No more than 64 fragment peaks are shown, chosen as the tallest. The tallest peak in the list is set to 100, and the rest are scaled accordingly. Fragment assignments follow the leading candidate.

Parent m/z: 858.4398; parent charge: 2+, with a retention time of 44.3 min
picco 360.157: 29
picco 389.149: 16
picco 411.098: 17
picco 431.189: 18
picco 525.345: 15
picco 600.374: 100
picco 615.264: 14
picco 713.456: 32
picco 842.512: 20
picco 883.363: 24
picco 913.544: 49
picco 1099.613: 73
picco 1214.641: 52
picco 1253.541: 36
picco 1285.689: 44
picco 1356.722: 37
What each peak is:
- 600.374: y(6)
- 713.456: y(7)
- 842.512: y(8)
- 913.544: y(9)
- 1099.613: y(10)
- 1214.641: y(11)
- 1285.689: y(12)
- 1356.722: y(13)
- 360.157: b(3)
- 431.189: b(4)
- 389.149: int(MAAD)
Peptide call: DLMAADWAELPSAVVK
P(correct): 0.99
Alternative assignments: nothing close
Modifications: none
Calculated monoisotopic mass: 1714.8600 Da
Precursor mass error: +2.9 ppm
Cleavages seen: 8 of 15
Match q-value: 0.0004
Precursor neutral mass: 1714.865 Da
Stretches of unproven order: D1-M3, P11-K16

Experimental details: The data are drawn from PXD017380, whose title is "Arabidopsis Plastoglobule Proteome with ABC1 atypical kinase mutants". The sample comes from Arabidopsis thaliana. The sample: strain: Col-0; time: 2.5 weeks growth; medium: soil, 16 hour photoperiod. The proteins underwent trypsin digestion. Tandem mass spectra were obtained on Q Exactive.